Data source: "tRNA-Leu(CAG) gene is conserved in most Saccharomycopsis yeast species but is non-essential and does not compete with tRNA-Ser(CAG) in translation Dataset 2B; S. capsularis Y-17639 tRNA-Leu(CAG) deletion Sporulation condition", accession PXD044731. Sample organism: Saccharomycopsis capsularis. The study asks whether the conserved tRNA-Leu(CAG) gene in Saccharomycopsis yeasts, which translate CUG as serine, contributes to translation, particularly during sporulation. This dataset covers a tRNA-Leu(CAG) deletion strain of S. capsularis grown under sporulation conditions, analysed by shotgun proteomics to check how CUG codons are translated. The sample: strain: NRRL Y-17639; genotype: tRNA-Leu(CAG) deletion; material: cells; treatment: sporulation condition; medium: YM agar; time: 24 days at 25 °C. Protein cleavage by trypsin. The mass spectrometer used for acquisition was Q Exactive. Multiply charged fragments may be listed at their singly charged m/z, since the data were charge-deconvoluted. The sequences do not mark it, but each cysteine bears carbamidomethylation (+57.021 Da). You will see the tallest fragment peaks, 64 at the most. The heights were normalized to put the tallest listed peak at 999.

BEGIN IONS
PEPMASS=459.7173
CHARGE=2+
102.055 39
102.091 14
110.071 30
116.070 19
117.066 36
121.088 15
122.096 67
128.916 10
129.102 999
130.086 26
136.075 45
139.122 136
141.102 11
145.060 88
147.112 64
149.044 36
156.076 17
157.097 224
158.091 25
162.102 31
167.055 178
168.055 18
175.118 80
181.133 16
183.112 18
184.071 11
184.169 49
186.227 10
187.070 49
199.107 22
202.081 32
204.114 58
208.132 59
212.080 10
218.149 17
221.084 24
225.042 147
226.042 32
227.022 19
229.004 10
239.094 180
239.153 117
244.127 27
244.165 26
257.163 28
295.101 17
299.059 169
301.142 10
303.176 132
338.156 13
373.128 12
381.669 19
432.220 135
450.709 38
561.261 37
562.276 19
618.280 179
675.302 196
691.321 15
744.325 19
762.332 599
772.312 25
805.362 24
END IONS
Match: GVSGGEEGAR
How sure: 0.99
Modified residues: none
Formula: C35H59N13O16
Calculated mass: 917.4203 Da
Precursor error: -0.2 ppm
Bonds covered: 7 of 9
Precursor neutral mass: 917.420 Da
Order not fixed by the main ion series: G1-V2, G8-A9
Peak annotations: 129.102 [a2], 762.332 [y8], 157.097 [b2], 675.302 [y7], 618.280 [y6], 432.220 [y4], 303.176 [y3], 145.060 [SG internal], 175.118 [y1], 187.070 [GE internal], 102.055 [imm E], 450.709 [precursor-H2O++], 561.261 [y5], 117.066 [SG-CO internal], 202.081 [SGG internal], 244.127 [b3], 158.091 [y1-NH3], 381.669 [y8++], 744.325 [b9], 338.156 [y7++], 184.071 [SGG-H2O internal]